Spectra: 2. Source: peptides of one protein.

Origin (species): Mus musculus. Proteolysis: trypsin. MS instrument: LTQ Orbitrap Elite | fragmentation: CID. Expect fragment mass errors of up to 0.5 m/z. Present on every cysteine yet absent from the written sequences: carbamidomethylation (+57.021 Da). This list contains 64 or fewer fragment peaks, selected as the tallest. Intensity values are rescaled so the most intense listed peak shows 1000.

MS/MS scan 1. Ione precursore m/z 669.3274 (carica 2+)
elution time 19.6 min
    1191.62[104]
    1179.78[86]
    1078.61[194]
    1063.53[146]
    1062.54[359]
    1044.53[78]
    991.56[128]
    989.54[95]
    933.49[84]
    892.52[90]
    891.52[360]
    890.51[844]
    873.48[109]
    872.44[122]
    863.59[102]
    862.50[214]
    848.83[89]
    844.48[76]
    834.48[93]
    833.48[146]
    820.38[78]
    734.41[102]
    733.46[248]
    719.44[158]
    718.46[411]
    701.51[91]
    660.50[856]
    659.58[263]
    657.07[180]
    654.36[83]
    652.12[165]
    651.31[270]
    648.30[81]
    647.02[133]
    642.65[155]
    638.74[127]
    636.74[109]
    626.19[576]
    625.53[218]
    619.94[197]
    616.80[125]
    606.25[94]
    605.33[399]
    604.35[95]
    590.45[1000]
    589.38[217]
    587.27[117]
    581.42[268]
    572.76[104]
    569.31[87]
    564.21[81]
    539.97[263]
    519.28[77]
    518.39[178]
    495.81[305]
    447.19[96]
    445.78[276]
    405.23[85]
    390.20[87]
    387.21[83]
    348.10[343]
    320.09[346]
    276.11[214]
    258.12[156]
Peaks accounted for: 276.11 = y2, 387.21 = y3-H2O, 405.23 = y3, 518.39 = y4, 519.28 = y4 M+1, 539.97 = y9++, 590.45 = y10++, 605.33 = y5 or b6, 626.19 = y11++, 660.50 = prec-H2O++, 733.46 = y6, 734.41 = y6 M+1, 820.38 = b8, 844.48 = y7-H2O, 862.50 = y7, 863.59 = y7 M+1, 933.49 = b9, 991.56 = y8, 1044.53 = b10-H2O, 1062.54 = b10, 1063.53 = b10 M+1, 1078.61 = y9, 1191.62 = b11
Peptide candidates: {"SATSEEKSLEEK": "99%"}

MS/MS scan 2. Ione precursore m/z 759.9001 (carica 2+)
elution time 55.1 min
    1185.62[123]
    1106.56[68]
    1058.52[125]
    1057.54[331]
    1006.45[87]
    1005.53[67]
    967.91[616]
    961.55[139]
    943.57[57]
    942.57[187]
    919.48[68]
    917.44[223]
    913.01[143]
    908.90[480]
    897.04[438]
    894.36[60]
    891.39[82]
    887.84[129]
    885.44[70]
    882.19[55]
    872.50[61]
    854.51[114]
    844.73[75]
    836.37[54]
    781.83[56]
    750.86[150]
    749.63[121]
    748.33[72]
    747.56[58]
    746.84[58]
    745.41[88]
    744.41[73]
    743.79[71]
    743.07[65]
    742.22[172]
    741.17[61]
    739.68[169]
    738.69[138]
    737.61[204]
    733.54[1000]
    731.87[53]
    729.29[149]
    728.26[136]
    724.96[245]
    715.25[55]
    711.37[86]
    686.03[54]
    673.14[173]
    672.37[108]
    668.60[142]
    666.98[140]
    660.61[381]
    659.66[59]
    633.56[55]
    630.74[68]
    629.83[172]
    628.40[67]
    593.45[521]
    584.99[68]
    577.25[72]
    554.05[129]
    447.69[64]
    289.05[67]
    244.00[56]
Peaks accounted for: 244.00 = y2, 577.25 = b4, 593.45 = y11++, 628.40 = y6, 666.98 = y12++, 744.41 = b6-H2O, 745.41 = b6-NH3, 750.86 = prec-H2O++, 885.44 = y8, 891.39 = b7, 942.57 = y9, 943.57 = y9 M+1, 1057.54 = y10, 1058.52 = y10 M+1, 1185.62 = y11
Peptide candidates: {"WFKDGQELTLGPK": "99%"}

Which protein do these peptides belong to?
Titin (Ttn, A2ASS6).